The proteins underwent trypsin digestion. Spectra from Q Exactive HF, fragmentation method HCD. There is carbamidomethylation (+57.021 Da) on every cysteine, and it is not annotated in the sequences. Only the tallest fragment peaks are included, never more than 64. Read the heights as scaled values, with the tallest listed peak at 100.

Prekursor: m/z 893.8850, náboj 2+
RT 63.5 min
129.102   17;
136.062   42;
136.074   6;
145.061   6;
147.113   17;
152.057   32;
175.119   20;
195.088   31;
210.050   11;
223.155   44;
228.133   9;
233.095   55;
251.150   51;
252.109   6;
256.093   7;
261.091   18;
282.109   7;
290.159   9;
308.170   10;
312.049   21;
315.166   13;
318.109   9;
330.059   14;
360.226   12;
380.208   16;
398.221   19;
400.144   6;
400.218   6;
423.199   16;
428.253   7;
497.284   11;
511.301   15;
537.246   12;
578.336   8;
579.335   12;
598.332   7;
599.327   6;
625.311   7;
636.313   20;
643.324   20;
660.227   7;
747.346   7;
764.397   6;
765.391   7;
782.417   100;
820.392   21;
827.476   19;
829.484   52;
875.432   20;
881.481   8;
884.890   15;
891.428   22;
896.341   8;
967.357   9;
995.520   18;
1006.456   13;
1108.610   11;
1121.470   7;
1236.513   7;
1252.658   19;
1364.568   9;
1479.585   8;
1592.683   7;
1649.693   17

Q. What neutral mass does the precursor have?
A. The calculation (m/z − 1.00728) × 2 returns 1785.755 Da.

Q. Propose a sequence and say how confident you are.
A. HGLDQDDDAPTGAFGDR, secure, 99%

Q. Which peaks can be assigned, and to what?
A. y1 = 175.119, y8 = 820.392, y9 = 891.428, y10 = 1006.456, y11 = 1121.470, y12 = 1236.513, y13 = 1364.568, y14 = 1479.585, y15 = 1592.683, y16 = 1649.693, b2 = 195.088, b3 = 308.170, b4 = 423.199, b8 = 896.341, b9 = 967.357, b3-H2O = 290.159, parent-H2O++ = 884.890

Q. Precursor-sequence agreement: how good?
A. We calculate m/z 893.8850, so the error is 0.0 ppm.

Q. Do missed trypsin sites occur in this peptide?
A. There are none.

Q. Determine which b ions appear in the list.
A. b2, b3, b4, b8 and b9.

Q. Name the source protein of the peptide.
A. Probable rRNA-processing protein EBP2 homolog (C18A3.3, Q09958, Caenorhabditis elegans), residues 245 to 261.